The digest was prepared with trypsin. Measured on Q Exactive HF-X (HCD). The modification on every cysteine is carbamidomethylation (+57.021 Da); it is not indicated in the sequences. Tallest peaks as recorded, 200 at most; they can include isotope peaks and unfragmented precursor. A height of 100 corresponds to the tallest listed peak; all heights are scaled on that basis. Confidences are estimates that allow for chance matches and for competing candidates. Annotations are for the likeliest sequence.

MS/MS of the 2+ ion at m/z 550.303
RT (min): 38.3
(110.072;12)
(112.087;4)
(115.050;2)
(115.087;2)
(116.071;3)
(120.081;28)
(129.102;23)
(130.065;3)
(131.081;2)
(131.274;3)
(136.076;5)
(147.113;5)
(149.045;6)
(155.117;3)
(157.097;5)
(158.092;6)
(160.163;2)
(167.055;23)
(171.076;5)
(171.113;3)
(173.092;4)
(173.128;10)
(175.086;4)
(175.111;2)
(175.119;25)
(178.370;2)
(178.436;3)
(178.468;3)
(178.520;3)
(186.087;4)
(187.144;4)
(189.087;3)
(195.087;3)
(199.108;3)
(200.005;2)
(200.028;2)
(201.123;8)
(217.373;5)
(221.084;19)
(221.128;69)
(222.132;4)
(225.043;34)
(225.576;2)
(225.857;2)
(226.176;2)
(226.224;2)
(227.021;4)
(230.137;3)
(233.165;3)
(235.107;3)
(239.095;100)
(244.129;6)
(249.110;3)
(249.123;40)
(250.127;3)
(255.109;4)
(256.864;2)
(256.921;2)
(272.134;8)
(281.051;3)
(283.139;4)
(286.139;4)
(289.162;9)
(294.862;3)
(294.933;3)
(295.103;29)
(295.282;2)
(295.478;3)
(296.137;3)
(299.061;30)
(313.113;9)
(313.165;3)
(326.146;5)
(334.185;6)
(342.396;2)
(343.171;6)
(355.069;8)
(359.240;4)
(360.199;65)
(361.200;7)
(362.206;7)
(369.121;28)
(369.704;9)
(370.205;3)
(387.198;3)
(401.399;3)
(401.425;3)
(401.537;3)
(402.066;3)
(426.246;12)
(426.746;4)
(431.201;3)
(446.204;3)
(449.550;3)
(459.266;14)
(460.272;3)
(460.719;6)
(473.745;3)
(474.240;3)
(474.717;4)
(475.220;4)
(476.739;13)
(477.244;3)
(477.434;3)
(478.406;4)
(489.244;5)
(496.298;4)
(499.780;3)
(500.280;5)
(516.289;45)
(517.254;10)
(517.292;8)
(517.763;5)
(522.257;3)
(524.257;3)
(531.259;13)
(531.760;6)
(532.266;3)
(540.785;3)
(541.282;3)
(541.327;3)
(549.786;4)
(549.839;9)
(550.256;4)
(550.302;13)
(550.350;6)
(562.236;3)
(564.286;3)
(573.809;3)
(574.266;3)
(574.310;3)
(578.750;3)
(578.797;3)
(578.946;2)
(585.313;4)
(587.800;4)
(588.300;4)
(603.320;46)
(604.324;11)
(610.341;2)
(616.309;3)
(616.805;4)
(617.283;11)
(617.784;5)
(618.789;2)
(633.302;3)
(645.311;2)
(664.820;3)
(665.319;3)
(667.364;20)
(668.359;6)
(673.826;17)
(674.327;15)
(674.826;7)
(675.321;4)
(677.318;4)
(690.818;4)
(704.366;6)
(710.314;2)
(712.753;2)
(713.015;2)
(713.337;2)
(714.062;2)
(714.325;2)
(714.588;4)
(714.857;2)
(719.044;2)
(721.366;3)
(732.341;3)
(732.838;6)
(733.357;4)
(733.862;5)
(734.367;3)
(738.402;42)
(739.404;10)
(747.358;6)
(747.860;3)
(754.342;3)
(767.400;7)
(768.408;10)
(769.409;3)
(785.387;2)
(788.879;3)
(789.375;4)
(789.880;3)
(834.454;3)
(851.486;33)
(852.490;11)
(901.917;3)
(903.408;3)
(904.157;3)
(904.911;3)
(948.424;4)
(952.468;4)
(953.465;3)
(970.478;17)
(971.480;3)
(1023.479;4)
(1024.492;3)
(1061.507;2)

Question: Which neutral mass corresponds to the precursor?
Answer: The m/z less the proton mass (1.00728), all multiplied by 2, is 1098.591 Da.

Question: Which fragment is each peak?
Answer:
  221.128 a2
  738.402 y7
  249.123 b2
  851.486 y8
  120.081 Imm-F
  175.119 y1
  667.364 y6
  550.302 precursor^2
  426.246 y8^2
  110.072 Imm-H
  852.490 y8 isotope
  739.404 y7 isotope
  369.704 y7^2
  334.185 y6^2
  158.092 y1-17
  426.746 y8^2 isotope
  496.298 y4
  359.240 y3
  222.132 a2 isotope
  112.087 Imm-R-17
  834.454 y8-17
  250.127 b2 isotope
  721.366 y7-17
  370.205 y7^2 isotope
  499.780 y9^2
  610.341 y5

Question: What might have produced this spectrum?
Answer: TFLAGNHALR
Estimated probability: 98%
Other contenders: none

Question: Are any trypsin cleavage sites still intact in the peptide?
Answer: None present.

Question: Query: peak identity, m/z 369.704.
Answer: It is y7^2 at m/z 369.704: the last 7 residues (AGNHALR), charge 2+.

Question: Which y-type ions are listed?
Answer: y1, y3, y4, y5, y6, y7, y8 and y9.